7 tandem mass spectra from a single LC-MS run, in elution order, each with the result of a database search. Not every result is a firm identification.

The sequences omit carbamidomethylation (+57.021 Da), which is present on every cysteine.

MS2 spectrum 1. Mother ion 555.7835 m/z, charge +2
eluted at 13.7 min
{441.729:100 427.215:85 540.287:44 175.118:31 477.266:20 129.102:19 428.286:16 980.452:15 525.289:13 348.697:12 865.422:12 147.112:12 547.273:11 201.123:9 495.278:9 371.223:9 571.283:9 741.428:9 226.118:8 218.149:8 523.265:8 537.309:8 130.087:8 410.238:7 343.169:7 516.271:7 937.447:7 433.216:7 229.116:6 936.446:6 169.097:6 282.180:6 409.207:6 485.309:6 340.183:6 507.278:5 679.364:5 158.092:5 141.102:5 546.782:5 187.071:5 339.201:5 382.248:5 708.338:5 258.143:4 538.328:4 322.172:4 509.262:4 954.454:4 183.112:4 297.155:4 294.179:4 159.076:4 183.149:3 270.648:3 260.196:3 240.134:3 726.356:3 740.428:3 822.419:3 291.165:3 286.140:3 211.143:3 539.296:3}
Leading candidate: LDGERPGPNR
Probability correct: 0.99
Precursor mass error: -4.8 ppm
Species: Mus musculus
Fragment assignments: y8++ 441.729; y5 540.287; y1 175.118; y9-NH3 980.452; y6++ 348.697; y8-NH3 865.422; parent-NH3++ 547.273; a2 201.123; b5 571.283; y5-NH3 523.265; internal-GER 343.169; b9 13C 937.447; y8-NH3++ 433.216; b2 229.116; b9 936.446; y6-NH3++ 340.183; y6-NH3 679.364; y1-NH3 158.092; parent-H2O++ 546.782; internal-GE 187.071; b7-NH3 708.338; a3 258.143; internal-GE-CO 159.076; y5++ 270.648; b8 822.419; b3 286.140

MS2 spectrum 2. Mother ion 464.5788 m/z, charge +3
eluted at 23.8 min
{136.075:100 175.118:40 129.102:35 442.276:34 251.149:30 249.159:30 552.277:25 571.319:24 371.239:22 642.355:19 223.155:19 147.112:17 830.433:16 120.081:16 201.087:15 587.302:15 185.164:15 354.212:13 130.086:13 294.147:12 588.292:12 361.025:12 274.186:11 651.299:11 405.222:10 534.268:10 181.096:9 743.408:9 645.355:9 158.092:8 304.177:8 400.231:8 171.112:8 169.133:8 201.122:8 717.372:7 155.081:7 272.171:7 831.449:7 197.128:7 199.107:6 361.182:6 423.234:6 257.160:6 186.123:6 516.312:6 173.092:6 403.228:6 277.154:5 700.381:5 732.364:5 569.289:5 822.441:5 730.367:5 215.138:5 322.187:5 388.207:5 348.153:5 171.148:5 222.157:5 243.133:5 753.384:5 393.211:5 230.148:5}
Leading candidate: HLATEPTAEAPVR
Probability correct: 0.99
Precursor mass error: -4.2 ppm
Species: Mus musculus
Fragment assignments: y1 175.118; y4 442.276; b2 251.149; b5 552.277; y5 571.319; y3 371.239; y6 642.355; a2 223.155; y3-NH3 354.212; y2 274.186; b4-H2O 405.222; b5-H2O 534.268; y7 743.408; y1-NH3 158.092; b3-H2O 304.177; b4 423.234; y2-NH3 257.160; y3++ 186.123; y5-H2O++ 277.154; b7-H2O 732.364; y8-H2O 822.441; b3 322.187

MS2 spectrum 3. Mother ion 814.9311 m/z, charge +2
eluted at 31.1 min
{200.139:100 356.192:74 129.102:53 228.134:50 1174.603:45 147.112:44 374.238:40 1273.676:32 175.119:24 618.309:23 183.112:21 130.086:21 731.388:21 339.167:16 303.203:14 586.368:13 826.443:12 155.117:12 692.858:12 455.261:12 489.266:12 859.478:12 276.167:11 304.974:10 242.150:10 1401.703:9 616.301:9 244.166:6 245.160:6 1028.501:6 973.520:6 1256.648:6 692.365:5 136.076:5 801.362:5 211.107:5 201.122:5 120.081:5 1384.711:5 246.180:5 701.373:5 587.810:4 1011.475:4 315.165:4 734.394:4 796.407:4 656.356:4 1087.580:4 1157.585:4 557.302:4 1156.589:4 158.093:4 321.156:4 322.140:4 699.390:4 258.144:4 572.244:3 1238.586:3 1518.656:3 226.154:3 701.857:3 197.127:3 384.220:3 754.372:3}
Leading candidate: NLQVSNNKIEDAGVK
Probability correct: 0.99
Precursor mass error: -3.3 ppm
Species: Mus musculus
Fragment assignments: a2 200.139; b3 356.192; y1-H2O 129.102; b2 228.134; y11 1174.603; y1 147.112; y4 374.238; y12 1273.676; y6 618.309; y1-NH3 130.086; y7 731.388; b3-NH3 339.167; y3 303.203; y13-NH3++ 692.858; b4 455.261; y5 489.266; y8 859.478; internal-LQ 242.150; y9 973.520; y12-NH3 1256.648; y13-H2O++ 692.365; b2-NH3 211.107; y13-NH3 1384.711; y2 246.180; y13++ 701.373; y11++ 587.810; internal-QVS 315.165; y10 1087.580; y11-NH3 1157.585; y11-H2O 1156.589; b11-NH3 1238.586

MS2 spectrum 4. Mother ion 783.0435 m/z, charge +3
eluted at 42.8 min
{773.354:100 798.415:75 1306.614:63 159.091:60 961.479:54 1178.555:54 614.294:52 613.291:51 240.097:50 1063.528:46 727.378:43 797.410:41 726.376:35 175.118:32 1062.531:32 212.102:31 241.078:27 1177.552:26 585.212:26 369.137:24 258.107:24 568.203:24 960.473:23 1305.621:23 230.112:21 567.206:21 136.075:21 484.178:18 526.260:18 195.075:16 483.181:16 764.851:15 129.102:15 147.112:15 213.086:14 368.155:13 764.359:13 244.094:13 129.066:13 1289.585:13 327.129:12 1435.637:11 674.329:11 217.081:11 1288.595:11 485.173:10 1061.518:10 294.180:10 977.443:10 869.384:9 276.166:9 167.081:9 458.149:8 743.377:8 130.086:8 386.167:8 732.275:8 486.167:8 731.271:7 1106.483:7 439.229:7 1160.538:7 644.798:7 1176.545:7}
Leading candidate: EGTLSSPALHGSVLEGAGHAEGDR
Probability correct: 0.60
Could also be: SMSSLQDSRDHATEELGDLKK (0.10)
More than one peptide fits the precursor and some of the fragments.
Fragment assignments (first sequence): y1 175.118; y9 869.384

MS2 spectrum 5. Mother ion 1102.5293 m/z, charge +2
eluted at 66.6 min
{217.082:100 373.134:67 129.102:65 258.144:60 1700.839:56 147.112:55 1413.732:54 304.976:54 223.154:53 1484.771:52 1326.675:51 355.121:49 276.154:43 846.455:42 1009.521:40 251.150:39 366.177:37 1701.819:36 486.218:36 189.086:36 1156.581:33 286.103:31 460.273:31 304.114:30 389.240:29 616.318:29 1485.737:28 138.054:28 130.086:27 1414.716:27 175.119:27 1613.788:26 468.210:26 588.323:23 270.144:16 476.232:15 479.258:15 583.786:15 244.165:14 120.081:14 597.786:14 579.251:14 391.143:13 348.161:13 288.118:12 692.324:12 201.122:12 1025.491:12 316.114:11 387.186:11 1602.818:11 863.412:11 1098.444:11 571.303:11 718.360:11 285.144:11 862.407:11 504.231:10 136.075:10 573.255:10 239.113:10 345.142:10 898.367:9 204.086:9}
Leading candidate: SESSLSEASGLFYKEEALEK
Probability correct: 0.99
Precursor mass error: -4.2 ppm
Species: Mus musculus
Fragment assignments: b2 217.082; b4-H2O 373.134; y1-H2O 129.102; y2-H2O 258.144; y15 1700.839; y1 147.112; y12 1413.732; y13 1484.771; y11 1326.675; y2 276.154; y7 846.455; y8 1009.521; b5-H2O 486.218; a2 189.086; y9 1156.581; b3-H2O 286.103; y4 460.273; b3 304.114; y3 389.240; y1-NH3 130.086; y14 1613.788; a5 476.232; Imm-F 120.081; b4 391.143; internal-SEA 288.118; internal-SL 201.122; internal-KEE 387.186; y5-H2O 571.303; y6 718.360; b5 504.231; Imm-Y 136.075; b6-H2O 573.255; internal-EASG 345.142

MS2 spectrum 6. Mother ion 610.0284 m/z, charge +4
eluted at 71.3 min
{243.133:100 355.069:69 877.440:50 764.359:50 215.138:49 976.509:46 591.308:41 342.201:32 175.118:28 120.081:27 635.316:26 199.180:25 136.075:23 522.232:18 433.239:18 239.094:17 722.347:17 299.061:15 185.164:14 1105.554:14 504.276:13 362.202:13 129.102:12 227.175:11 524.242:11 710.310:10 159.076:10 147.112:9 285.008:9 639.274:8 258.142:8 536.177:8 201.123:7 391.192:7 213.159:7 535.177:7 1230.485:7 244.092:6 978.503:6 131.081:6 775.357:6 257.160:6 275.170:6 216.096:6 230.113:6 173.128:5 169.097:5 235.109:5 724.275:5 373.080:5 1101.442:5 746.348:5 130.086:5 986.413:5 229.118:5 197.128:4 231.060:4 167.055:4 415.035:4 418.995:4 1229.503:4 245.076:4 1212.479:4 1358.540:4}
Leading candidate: ILQDYVEHQVDDEMMSAASQK
Probability correct: 0.99
Precursor mass error: -3.8 ppm
Species: Mus musculus
Fragment assignments: y6 591.308; a2 199.180; Imm-Y 136.075; y4 433.239; y7 722.347; y5 504.276; y3 362.202; y1-H2O 129.102; b2 227.175; y1 147.112; y2-NH3 258.142; y2-H2O 257.160; y2 275.170; internal-SAA 230.113; y1-NH3 130.086; y11 1212.479
Apparently also in the isolation window: IEVIEIMTDR, 2+, precursor 609.82. Ions: y1 175.118; b2 243.133; b3 342.201; y3 391.192; y4 522.232; y5 635.316; y6 764.359; y7 877.440; y8 976.509; y9 1105.554

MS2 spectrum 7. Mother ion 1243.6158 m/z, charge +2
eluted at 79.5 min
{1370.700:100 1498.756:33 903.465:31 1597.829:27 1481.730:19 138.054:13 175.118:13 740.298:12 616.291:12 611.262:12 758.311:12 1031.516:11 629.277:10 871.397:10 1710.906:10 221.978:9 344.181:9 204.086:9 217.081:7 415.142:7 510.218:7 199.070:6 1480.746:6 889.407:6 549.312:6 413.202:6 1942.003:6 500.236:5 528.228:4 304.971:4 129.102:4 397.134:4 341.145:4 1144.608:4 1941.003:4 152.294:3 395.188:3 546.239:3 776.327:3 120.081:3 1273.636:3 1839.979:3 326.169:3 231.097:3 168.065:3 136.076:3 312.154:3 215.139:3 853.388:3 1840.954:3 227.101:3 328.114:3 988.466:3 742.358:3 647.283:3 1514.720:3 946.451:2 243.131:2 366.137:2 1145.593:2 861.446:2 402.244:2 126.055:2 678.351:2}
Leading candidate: ESESLTELVQPEIQPQEFLNR
Probability correct: 0.99
Precursor mass error: -6.7 ppm
Species: Mus musculus
Fragment assignments: y11 1370.700; y12 1498.756; y7 903.465; y13 1597.829; y12-NH3 1481.730; y1 175.118; b7-H2O 758.311; y8 1031.516; b6-H2O 629.277; b8-H2O 871.397; y14 1710.906; internal-LTE 344.181; b2 217.081; b4-H2O 415.142; b2-H2O 199.070; y12-H2O 1480.746; b8 889.407; y4 549.312; y16 13C 1942.003; b5-H2O 528.228; y9 1144.608; y16 1941.003; b5 546.239; b7 776.327; Imm-F 120.081; y10 1273.636; y15 1839.979; internal-LTE-H2O 326.169; internal-TE 231.097; internal-LT 215.139; internal-PE 227.101; b3-H2O 328.114; b9 988.466; b6 647.283; internal-EL 243.131; y3 402.244; y5 678.351

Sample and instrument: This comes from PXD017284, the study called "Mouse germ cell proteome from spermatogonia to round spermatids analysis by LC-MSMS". The sample originates from Mus musculus. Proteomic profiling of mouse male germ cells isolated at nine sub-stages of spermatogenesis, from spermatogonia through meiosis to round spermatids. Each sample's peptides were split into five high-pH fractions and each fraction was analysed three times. Sample details: material: male germ cells; fraction: fraction 1. Protein cleavage by trypsin. Mass spectrometer: Q Exactive HF. Fragmentation method: HCD.